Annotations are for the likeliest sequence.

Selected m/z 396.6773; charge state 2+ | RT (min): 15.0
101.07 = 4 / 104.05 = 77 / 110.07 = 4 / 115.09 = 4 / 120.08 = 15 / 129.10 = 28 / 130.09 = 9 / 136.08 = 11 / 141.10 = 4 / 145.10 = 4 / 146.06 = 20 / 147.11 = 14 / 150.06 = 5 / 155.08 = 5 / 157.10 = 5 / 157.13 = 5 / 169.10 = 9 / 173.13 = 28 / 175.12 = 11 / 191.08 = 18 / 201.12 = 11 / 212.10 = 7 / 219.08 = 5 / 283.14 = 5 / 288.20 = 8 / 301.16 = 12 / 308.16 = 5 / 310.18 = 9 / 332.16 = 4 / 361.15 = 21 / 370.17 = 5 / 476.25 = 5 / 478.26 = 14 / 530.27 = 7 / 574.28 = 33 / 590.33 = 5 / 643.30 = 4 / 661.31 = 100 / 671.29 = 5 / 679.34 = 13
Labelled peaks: y1 (150.06), y4 (361.15), y6 (574.28), y7 (661.31), b2 (219.08), b7 (643.30), a2 (191.08), PG internal (155.08), PGG internal (212.10), SGR internal (301.16), Imm-M (104.05)
Candidate peptides:
1. MSGRPGGM (very likely, 95%)
Mods: none | Elemental formula: C30H53N11O10S2 | Theoretical neutral mass: 791.3418 Da | Error: -2.2 ppm | Bonds covered: 4 of 7 | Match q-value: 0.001 | Observed mass: 791.340 Da | Peptide ends: one end was not made by the enzyme

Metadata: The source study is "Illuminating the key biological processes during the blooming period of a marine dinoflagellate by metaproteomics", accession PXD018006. Material from Prorocentrum donghaiense was analysed. Sample details: material: cells (field phytoplankton); setting: coastal sea, dinoflagellate bloom area; extract: tryptic peptides, high-pH reversed-phase fraction. Enzymatic digestion was performed using trypsin. Tandem mass spectra were obtained on Q Exactive HF by means of HCD fragmentation.